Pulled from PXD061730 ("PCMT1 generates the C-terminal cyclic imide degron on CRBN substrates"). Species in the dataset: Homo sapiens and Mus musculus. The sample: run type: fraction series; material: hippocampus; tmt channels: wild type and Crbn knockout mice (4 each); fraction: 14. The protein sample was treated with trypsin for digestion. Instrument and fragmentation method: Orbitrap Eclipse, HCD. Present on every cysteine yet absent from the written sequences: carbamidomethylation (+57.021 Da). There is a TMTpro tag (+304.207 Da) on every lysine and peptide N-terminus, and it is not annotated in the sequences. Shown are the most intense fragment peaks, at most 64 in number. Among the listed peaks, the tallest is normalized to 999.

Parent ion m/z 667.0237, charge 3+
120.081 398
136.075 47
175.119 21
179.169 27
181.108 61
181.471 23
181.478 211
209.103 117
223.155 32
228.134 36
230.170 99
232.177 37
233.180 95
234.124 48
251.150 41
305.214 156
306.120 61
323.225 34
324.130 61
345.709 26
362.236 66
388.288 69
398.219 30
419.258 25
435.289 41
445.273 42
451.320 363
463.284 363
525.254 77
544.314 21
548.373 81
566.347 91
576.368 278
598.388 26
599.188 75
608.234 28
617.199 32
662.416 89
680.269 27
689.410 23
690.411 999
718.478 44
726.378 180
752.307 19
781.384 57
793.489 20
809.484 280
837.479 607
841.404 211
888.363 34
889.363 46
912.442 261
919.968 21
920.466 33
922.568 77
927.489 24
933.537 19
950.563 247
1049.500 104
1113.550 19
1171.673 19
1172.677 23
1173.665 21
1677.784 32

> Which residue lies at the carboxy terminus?
It is lysine (K).

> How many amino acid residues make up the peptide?
Residues: 12.

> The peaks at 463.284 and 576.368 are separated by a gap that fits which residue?
Between the peaks lies a gap of 113.084, matching leucine or isoleucine (L/I), for which the residue mass is 113.084.

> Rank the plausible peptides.
1) GTINFLHADCDK (99%)

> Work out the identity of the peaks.
y1 at 451.320, y2 at 566.347, y3 at 726.378, y4 at 841.404, y5 at 912.442, y6 at 1049.500, y6^2 at 525.254, b1 at 362.236, b2 at 463.284, b3 at 576.368, b4 at 690.411, b5 at 837.479, b6 at 950.563, b7^2 at 544.314, b2-H2O at 445.273, b6-NH3 at 933.537, a2 at 435.289, a3 at 548.373, a4 at 662.416, a5 at 809.484, a6 at 922.568, int. HA-CO at 181.108, int. HA at 209.103, int. LH-CO at 223.155, int. IN at 228.134, int. LH at 251.150, int. HAD at 324.130, int. FLH at 398.219, F immonium at 120.081, cleaved tag at 305.214

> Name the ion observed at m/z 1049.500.
That's y6 at m/z 1049.500, in other words the last 6 residues (HADCDK), charge 1+.